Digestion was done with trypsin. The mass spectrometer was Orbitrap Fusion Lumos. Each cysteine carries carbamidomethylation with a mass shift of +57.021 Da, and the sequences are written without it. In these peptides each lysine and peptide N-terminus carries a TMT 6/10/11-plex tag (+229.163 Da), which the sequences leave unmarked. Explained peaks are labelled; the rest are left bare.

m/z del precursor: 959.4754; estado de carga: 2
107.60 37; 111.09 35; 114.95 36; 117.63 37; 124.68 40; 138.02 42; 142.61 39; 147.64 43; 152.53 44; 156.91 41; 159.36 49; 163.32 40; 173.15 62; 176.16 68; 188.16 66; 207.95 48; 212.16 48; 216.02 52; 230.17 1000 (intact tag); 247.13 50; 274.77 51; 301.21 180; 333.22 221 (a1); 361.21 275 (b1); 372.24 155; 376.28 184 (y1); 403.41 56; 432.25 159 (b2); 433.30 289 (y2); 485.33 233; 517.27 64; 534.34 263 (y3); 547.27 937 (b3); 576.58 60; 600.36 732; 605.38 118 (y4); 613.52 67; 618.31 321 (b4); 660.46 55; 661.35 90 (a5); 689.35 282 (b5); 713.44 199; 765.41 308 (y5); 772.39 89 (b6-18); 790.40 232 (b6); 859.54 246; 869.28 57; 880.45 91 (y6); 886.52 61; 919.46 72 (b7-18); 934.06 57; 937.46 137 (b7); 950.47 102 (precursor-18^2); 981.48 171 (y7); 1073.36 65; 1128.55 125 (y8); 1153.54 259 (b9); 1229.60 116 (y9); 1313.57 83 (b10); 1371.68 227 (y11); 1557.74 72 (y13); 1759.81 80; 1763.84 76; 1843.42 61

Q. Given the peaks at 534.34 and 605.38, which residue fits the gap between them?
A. A difference of 71.04 is observed; it matches alanine (A), residue mass 71.04.

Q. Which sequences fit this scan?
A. MADAATFTDCATGK
Conf.: 0.99

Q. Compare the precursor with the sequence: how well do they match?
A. That is an error of -0.8 ppm, since the calculated m/z is 959.4762.

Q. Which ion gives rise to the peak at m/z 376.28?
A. m/z: 376.28 | Ion: y1 | Description: the last residue (K), charge 1+

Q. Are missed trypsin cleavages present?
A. It has none.

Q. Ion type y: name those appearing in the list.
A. y1, y2, y3, y4, y5, y6, y7, y8, y9, y11 and y13.